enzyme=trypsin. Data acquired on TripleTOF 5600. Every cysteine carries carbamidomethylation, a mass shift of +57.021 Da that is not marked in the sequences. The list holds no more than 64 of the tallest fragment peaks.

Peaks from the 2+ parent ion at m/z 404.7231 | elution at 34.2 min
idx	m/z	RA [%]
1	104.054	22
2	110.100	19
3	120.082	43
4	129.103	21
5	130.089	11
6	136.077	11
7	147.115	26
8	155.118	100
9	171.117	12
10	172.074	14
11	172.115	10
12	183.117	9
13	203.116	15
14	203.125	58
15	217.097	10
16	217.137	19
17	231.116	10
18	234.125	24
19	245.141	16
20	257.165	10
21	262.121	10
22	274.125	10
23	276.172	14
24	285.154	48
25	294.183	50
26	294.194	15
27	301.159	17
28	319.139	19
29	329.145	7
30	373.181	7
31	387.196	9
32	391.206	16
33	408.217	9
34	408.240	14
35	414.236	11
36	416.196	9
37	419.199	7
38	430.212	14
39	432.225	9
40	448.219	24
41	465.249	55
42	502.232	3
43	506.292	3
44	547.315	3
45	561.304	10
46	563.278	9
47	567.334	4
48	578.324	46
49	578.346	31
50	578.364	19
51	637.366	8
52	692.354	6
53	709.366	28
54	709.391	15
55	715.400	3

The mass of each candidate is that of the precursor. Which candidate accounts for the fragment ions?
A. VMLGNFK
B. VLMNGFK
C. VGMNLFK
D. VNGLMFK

Chosen: A (VMLGNFK). Matched b and y ions: 7 for A, 4 for B, 3 for C and 3 for D.

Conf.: 99%
Explained peaks:
mz,ion
147.115,y1
294.183,y2
408.217,y3
465.249,y4
578.324,y5
709.366,y6
231.116,b2
129.103,y1-H2O
276.172,y2-H2O
448.219,y4-NH3
561.304,y5-NH3
692.354,y6-NH3
203.125,a2
285.154,int. LGN
319.139,int. GNF
416.196,int. MLGN
432.225,int. LGNF
104.054,imm M
120.082,imm F